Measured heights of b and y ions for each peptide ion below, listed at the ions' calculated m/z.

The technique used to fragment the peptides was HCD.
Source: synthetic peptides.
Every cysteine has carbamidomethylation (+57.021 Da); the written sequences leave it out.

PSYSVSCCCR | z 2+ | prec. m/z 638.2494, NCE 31
175.1190/9.9 "y1"
185.0921/44.8 "b2"
348.1554/14.5 "b3"
435.1874/15.6 "b4"
495.1802/9.5 "y3"
546.2070/8.5 "y8^2+"
655.2109/19.2 "y4"
742.2429/100.0 "y5"
841.3113/40.9 "y6"
928.3434/77.5 "y7"
1091.4067/68.8 "y8"
1178.4387/70.6 "y9"

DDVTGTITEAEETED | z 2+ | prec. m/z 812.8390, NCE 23
263.0874/57.3 "y2"
330.1296/85.6 "b3"
364.1351/59.3 "y3"
431.1772/49.1 "b4"
493.1776/25.9 "y4"
589.2464/40.6 "b6"
693.2574/49.9 "y6"
702.3304/31.3 "b7"
803.3781/94.7 "b8"
822.2999/28.0 "y7"
923.3477/100.0 "y8"
932.4207/35.1 "b9"
1132.5005/35.4 "b11"
1261.5431/37.3 "b12"
1295.5485/29.0 "y12"
1362.5907/33.3 "b13"

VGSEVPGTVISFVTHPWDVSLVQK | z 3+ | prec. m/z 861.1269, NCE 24
147.1128/0.4 "y1"
157.0972/1.3 "b2"
244.1292/2.0 "b3"
275.1714/1.8 "y2"
373.1718/21.4 "b4"
374.2398/0.9 "y3"
472.2402/19.5 "b5"
487.3239/0.3 "y4"
536.2953/0.4 "y9^2+"
569.2930/0.7 "b6"
574.3559/0.8 "y5"
604.8248/0.2 "y10^2+"
626.3144/0.3 "b7"
655.3486/0.2 "y11^2+"
673.4243/1.5 "y6"
704.8828/0.3 "y12^2+"
727.3621/0.4 "b8"
755.8986/0.3 "b15^2+"
778.4170/0.7 "y13^2+"
788.4512/0.4 "y7"
821.9330/1.2 "y14^2+"
826.4305/0.3 "b9"
878.4750/2.5 "y15^2+"
928.0093/1.4 "y16^2+"
939.5146/0.2 "b10"
974.5306/0.3 "y8"
978.5331/1.3 "y17^2+"
1007.0438/2.9 "y18^2+"
1026.5466/0.1 "b11"
1055.5702/100.0 "y19^2+"
1071.5834/4.0 "y9"
1105.1044/4.1 "y20^2+"
1169.6257/0.6 "y21^2+"
1208.6422/1.0 "y10"
1213.1417/0.8 "y22^2+"
1241.6525/1.2 "y23^2+"
1309.6899/1.2 "y11"
1408.7583/0.5 "y12"
1555.8268/0.4 "y13"
1642.8588/0.6 "y14"
1755.9429/0.2 "y15"

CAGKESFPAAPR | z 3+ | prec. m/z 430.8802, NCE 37
172.1080/1.9 "y3^2+"
175.1190/29.8 "y1"
232.0750/11.9 "b2"
256.1530/29.5 "y5^2+"
272.1717/16.2 "y2"
289.0965/8.5 "b3"
329.6872/4.5 "y6^2+"
343.2088/27.2 "y3"
373.2032/2.1 "y7^2+"
414.2459/82.6 "y4"
511.2987/100.0 "y5"
546.2341/3.4 "b5"
633.2661/5.5 "b6"
658.3671/7.7 "y6"
745.3992/7.8 "y7"
874.4418/5.1 "y8"

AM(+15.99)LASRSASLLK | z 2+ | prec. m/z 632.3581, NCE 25
147.1128/92.1 "y1"
219.0798/43.4 "b2"
260.1969/57.5 "y2"
332.1638/10.9 "b3"
373.2809/11.3 "y3"
402.7053/2.9 "b8^2+"
403.2010/4.4 "b4"
446.2213/22.4 "b9^2+"
460.3130/8.0 "y4"
466.7798/3.2 "y9^2+"
502.7633/24.8 "b10^2+"
523.3218/15.6 "y10^2+"
531.3501/3.8 "y5"
559.3054/15.2 "b11^2+"
596.8395/11.2 "y11^2+"
618.3821/5.0 "y6"
646.3341/3.5 "b6"
733.3661/2.4 "b7"
804.4033/11.5 "b8"
861.5153/9.2 "y8"
891.4353/23.6 "b9"
932.5524/12.6 "y9"
1004.5193/93.8 "b10"
1045.6365/17.0 "y10"
1117.6034/100.0 "b11"

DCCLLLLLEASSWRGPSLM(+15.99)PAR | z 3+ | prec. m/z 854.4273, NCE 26
175.1190/2.2 "y1"
276.0649/15.3 "b2"
436.0955/21.0 "b3"
500.7715/2.2 "y9^2+"
549.1796/20.9 "b4"
593.8111/3.3 "y10^2+"
637.3271/11.7 "y11^2+"
662.2637/22.4 "b5"
680.8431/13.7 "y12^2+"
716.3617/22.9 "y13^2+"
775.3477/24.5 "b6"
780.8830/45.1 "y14^2+"
787.4131/1.3 "y7"
837.4250/65.3 "y15^2+"
844.4346/3.9 "y8"
888.4318/13.3 "b7"
893.9670/83.6 "y16^2+"
950.5091/100.0 "y17^2+"
1001.5158/4.1 "b8"
1007.0511/68.2 "y18^2+"
1063.5931/32.4 "y19^2+"
1130.5585/2.9 "b9"
1143.6085/38.3 "y20^2+"

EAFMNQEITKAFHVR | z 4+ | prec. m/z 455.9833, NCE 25
175.1190/9.7 "y1"
201.0870/11.8 "b2"
206.1268/3.4 "y3^2+"
274.1874/9.0 "y2"
279.6610/2.6 "y4^2+"
315.1795/9.4 "y5^2+"
324.5310/3.6 "y8^3+"
348.1554/5.9 "b3"
379.2270/9.6 "y6^2+"
410.2314/7.6 "y10^3+"
411.2463/13.4 "y3"
429.7509/39.4 "y7^2+"
448.2457/88.8 "y11^3+"
486.2929/42.9 "y8^2+"
491.9259/86.9 "y12^3+"
540.9487/30.4 "y13^3+"
550.8142/62.1 "y9^2+"
558.3147/13.2 "y4"
614.8435/36.5 "y10^2+"
629.3518/25.5 "y5"
671.8649/100.0 "y11^2+"
737.3852/29.4 "y12^2+"
757.4468/4.1 "y6"
858.4944/7.3 "y7"

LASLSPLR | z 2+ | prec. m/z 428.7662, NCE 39
175.1190/67.4 "y1"
185.1284/42.1 "b2"
272.1605/8.0 "b3"
288.2030/21.1 "y2"
385.2558/21.6 "y3"
472.2878/46.9 "y4"
585.3719/17.2 "y5"
672.4039/100.0 "y6"
682.4134/7.3 "b7"
743.4410/46.1 "y7"

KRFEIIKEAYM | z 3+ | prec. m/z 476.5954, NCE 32
150.0583/100.0 "y1"
281.1608/7.7 "b4^2+"
313.1216/13.4 "y2"
394.2449/7.1 "b6^2+"
522.8137/12.8 "b8^2+"
558.3322/56.0 "b9^2+"
561.3143/32.4 "b4"
639.8639/16.5 "b10^2+"
641.2963/11.5 "y5"
674.3984/41.2 "b5"
754.3804/8.9 "y6"
787.4825/69.8 "b6"